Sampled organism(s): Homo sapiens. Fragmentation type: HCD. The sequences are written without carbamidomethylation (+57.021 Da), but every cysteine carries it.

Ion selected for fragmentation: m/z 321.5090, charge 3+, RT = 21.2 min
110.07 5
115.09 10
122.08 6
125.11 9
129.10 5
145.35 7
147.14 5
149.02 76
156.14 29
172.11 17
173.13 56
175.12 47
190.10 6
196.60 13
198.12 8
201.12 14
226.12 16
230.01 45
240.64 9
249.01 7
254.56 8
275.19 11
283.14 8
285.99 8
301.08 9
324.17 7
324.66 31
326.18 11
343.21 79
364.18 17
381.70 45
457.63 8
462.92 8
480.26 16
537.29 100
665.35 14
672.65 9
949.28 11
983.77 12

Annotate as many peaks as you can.
175.12 is y1 +R; 343.21 is y3 +PA; 172.11 is y3^2; 480.26 is y4 +H; 240.64 is y4^2; 537.29 is y5 +G; 381.70 is y7^2 +PQ; 201.12 is b2 +LS; 326.18 is y3-NH3; 324.66 is y6-NH3^2; 173.13 is a2; 198.12 is internal PQ-CO; 226.12 is internal PQ; 283.14 is internal PQG; 110.07 is H immonium

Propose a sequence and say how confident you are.
LSPQGHPAR (prob. 0.99)

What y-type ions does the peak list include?
y1, y3, y4, y5 and y7.